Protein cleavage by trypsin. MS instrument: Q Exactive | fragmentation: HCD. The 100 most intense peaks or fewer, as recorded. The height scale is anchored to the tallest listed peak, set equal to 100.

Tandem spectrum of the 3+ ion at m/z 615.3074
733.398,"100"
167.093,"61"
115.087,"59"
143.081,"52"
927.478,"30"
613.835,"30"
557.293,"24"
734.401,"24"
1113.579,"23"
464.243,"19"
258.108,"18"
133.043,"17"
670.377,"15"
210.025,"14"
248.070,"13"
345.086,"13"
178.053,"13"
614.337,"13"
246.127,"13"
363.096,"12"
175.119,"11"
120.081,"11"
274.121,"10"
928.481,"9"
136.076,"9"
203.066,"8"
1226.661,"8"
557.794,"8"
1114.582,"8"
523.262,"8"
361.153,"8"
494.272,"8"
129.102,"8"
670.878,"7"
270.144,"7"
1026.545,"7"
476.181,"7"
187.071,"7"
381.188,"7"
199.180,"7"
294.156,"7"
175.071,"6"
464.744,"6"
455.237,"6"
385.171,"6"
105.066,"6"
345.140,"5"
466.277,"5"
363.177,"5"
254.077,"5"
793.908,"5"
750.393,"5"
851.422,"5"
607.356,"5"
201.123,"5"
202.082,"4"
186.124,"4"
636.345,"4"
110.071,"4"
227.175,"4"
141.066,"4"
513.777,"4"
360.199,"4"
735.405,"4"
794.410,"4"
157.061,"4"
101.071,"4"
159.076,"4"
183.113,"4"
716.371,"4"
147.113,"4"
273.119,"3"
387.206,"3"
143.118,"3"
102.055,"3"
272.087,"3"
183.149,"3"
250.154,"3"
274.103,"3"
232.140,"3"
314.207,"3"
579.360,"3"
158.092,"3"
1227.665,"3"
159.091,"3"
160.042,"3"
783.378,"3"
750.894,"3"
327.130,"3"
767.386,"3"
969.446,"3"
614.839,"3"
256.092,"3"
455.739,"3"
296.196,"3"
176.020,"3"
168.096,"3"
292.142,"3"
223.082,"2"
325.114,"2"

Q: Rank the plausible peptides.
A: AADSC[+57.0215]LISVH[+57.0215]PLYQGR
Certainty: 90%

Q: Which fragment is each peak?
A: 101.071 imm Q, 110.071 imm H, 115.087 a_2, 133.043 imm C(cam), 136.076 imm Y, 143.081 b_2, 158.092 y_1-17, 159.076 AD-28 internal, 175.071 DS-28 internal, 175.119 y_1, 183.113 IS-18 internal, 187.071 AD internal, 199.180 LI-28 internal, 201.123 IS internal, 203.066 DS internal, 227.175 LI internal, 232.140 y_2, 246.127 C[+57.0215]L-28 internal, 248.070 SC[+57.0215] internal, 256.092 ADS-18 internal, 258.108 b_3, 274.103 ADS internal, 274.121 C[+57.0215]L internal, 292.142 H[+57.0215]P internal, 294.156 VH[+57.0215] internal, 296.196 LIS-18 internal, 314.207 LIS internal, 327.130 b_4-18, 345.086 DSC[+57.0215]-18 internal, 345.140 b_4, 360.199 y_3, 361.153 SC[+57.0215]L internal, 363.096 DSC[+57.0215] internal, 363.177 SVH[+57.0215]-18 internal, 381.188 SVH[+57.0215] internal, 387.206 C[+57.0215]LI internal, 464.243 y_7(2+), 464.744 y_7(2+) iso1, 476.181 DSC[+57.0215]L internal, 494.272 ISVH[+57.0215] internal, 513.777 y_8(2+), 523.262 y_4, 557.293 y_9(2+), 557.794 y_9(2+) iso1, 636.345 y_5, 670.377 y_11(2+), 670.878 y_11(2+) iso1, 716.371 y_6-17, 733.398 y_6, 734.401 y_6 iso1, 735.405 y_6 iso2, 750.393 y_12(2+), 750.894 y_12(2+) iso1, 793.908 y_13(2+), 794.410 y_13(2+) iso1, 851.422 y_14(2+), 927.478 y_7, 928.481 y_7 iso1, 1026.545 y_8, 1113.579 y_9, 1114.582 y_9 iso1, 1226.661 y_10, 1227.665 y_10 iso1

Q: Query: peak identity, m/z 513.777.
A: m/z 513.777 corresponds to y_8(2+), i.e. the last 8 residues (VHPLYQGR), charge 2+.

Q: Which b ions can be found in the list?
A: b2, b3 and b4.